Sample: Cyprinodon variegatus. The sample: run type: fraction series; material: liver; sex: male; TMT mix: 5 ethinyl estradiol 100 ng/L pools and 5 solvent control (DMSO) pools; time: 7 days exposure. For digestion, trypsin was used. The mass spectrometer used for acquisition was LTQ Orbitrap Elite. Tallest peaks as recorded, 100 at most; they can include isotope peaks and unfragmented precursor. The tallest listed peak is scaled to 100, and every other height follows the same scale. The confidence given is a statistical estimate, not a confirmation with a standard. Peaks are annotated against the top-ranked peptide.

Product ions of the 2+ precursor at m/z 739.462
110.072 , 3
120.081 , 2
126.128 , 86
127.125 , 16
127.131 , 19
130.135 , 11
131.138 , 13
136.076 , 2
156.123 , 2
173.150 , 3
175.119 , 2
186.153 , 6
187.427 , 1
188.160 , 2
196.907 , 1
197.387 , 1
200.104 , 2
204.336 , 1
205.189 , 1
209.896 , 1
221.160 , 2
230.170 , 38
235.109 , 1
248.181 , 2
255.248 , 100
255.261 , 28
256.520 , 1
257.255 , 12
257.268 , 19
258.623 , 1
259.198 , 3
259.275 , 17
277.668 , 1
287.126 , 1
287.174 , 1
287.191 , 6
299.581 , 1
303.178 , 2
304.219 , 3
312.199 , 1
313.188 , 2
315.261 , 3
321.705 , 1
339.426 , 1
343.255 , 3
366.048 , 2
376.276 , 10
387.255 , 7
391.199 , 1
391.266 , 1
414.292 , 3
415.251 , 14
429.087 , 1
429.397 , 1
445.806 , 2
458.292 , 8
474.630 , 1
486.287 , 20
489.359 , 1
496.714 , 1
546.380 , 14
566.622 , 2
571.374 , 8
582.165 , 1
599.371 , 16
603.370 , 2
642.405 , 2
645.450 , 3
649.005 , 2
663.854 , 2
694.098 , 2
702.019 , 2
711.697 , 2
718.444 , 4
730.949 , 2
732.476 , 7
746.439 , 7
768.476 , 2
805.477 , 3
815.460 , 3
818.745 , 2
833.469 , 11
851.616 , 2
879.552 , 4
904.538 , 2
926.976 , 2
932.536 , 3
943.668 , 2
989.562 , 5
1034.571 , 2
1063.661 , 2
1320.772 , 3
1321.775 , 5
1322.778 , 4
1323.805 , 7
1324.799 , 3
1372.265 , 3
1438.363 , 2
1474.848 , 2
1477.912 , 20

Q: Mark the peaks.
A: 376.276 -> y1 | 489.359 -> y2 | 546.380 -> y3 | 645.450 -> y4 | 732.476 -> y5 | 879.552 -> y6 | 1063.661 -> y8 | 287.191 -> b1 | 415.251 -> b2 | 486.287 -> b3 | 599.371 -> b4 | 746.439 -> b5 | 833.469 -> b6 | 932.536 -> b7 | 989.562 -> b8 | 815.460 -> b6-H2O | 259.198 -> a1 | 387.255 -> a2 | 458.292 -> a3 | 571.374 -> a4 | 718.444 -> a5 | 805.477 -> a6 | 904.538 -> a7 | 730.949 -> precursor-NH3^2+ | 1477.912 -> precursor | 313.188 -> internal QAL | 391.199 -> internal FSVG | 120.081 -> F immonium | 230.170 -> cleaved tag | 126.128 -> tag reporter | 127.125 -> tag reporter | 127.131 -> tag reporter | 130.135 -> tag reporter | 131.138 -> tag reporter

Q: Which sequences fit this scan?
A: [TMT6plex]-GQALFSVGLK[TMT6plex] - 0.99

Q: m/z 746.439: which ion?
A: Assignment for m/z 746.439: b5, i.e. the first 5 residues (GQALF), charge 1+.